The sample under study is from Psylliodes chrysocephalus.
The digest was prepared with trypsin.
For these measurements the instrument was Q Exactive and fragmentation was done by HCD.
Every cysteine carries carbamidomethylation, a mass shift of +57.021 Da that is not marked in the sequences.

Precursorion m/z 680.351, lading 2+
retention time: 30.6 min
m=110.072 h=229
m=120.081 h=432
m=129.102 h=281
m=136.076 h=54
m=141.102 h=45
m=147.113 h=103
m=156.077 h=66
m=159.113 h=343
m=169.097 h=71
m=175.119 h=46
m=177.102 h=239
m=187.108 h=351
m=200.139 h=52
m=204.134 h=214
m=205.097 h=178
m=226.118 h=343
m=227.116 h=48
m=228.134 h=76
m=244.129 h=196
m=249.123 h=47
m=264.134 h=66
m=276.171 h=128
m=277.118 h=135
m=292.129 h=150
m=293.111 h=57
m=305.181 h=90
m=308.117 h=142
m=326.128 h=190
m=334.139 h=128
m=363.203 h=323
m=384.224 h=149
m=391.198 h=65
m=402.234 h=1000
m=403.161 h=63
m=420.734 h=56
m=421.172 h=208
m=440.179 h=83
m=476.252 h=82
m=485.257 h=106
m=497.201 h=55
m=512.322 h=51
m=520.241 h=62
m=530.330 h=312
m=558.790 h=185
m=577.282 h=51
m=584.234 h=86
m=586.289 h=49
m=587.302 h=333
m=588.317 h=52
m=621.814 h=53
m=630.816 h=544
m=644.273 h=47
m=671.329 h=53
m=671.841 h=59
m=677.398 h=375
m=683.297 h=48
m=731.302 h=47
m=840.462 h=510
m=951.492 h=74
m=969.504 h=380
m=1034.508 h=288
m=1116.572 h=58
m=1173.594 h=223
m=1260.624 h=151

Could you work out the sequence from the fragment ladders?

Precursor m/z 680.351 at 2+ works out to 1358.687 Da neutral mass.

Here is the y series, read from the C-terminus and starting from water plus a proton (19.018):
y1 147.113: +128.095 = K
y2 204.134: +57.021 = G
y3 305.181: +101.047 = T
y4 402.234: +97.053 = P
y5 530.330: +128.096 = K
y6 677.398: +147.068 = F
y7 840.462: +163.064 = Y
y8 969.504: +129.042 = E
y9 1116.572: +147.068 = F
y10 1173.594: +57.022 = G
y11 1260.624: +87.030 = S
Last y ion to MH+: 99.07 = V

b ladder from the N-terminus, baseline proton = 1.007:
b2 187.108: +186.101 = possibly S + V (order not shown)
b3 244.129: +57.021 = G
b4 391.198: +147.069 = F
b5 520.241: +129.043 = E
b6 683.297: +163.056 = Y

This spectrum was matched to VSGFEYFKPTGK, which has a computed mass of 1358.687 Da.

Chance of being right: 99%
Matched peaks: 402.234 y4; 630.816 y11^2+; 840.462 y7; 120.081 Imm-F; 969.504 y8; 677.398 y6; 187.108 b2; 226.118 b3-H2O; 159.113 a2; 587.302 y10^2+; 363.203 a4; 530.330 y5; 129.102 y1-H2O; 177.102 int. GF-CO; 1173.594 y10; 204.134 y2; 421.172 int. SGFE; 244.129 b3; 558.790 y9^2+; 205.097 int. GF; 1260.624 y11; 292.129 int. SGF; 384.224 y4-H2O; 277.118 int. FE; 276.171 int. FK; 334.139 int. GFE; 485.257 y8^2+; 147.113 y1; 305.181 y3; 440.179 int. FEY; 476.252 y8-H2O^2+; 951.492 y8-H2O; 169.097 b2-H2O; 391.198 b4; 520.241 b5; 671.841 p-NH3^2+; 1116.572 y9; 293.111 int. EY; 420.734 y7^2+; 497.201 int. GFEY; 136.076 Imm-Y; 621.814 y11-H2O^2+; 512.322 y5-H2O; 683.297 b6; 249.123 int. FE-CO